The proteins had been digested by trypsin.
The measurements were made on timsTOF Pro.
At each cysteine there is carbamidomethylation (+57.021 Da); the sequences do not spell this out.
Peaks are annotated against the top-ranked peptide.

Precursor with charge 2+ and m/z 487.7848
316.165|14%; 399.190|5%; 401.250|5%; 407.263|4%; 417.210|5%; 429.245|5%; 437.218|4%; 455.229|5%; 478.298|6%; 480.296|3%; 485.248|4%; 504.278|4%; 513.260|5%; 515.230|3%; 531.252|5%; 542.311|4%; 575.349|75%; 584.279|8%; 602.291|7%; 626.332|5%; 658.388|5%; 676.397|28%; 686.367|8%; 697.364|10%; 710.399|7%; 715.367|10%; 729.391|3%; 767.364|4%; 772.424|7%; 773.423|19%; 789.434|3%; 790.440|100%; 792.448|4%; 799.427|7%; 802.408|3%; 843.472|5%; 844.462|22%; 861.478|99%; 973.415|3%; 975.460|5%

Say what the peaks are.
407.263	y3
478.298	y4
575.349	y5
676.397	y6
790.440	y7
861.478	y8
715.367	b7
658.388	y6-18
772.424	y7-18
773.423	y7-17
843.472	y8-18
697.364	b7-18
316.165	int. PAF
417.210	int. TPAF
429.245	int. PAFI

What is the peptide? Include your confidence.
IANTPAFIK, firm, 99%

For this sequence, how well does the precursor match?
Computed m/z 487.7871, giving -4.7 ppm error.